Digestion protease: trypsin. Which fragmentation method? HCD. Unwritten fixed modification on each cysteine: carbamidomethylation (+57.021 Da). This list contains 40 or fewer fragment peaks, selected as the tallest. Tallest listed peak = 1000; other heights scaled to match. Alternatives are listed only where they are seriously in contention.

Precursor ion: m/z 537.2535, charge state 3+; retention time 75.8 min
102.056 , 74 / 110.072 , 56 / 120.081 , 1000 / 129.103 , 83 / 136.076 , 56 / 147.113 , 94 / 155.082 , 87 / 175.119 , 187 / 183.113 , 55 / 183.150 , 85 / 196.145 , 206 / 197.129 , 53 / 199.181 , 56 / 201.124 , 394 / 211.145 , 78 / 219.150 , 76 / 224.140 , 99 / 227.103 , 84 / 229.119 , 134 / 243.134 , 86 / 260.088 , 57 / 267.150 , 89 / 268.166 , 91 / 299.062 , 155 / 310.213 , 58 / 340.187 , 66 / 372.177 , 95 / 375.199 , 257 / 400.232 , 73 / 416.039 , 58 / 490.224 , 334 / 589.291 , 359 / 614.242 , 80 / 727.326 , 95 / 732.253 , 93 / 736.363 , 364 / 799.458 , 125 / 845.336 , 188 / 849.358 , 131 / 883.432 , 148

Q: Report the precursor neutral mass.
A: Result 1608.739 Da; calc: (m/z − 1.00728) × 3.

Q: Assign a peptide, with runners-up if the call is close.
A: {"SGDEAPGLFFVDAER": "confident"}

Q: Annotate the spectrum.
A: {"175.119": "y1", "375.199": "y3", "490.224": "y4", "589.291": "y5", "736.363": "y6", "883.432": "y7", "260.088": "b3", "614.242": "b7", "727.326": "b8", "155.082": "int. PG", "268.166": "int. PGL", "102.056": "E immonium", "120.081": "F immonium"}

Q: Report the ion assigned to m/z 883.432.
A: Identity of m/z 883.432: y7 - the last 7 residues (FFVDAER), charge 1+.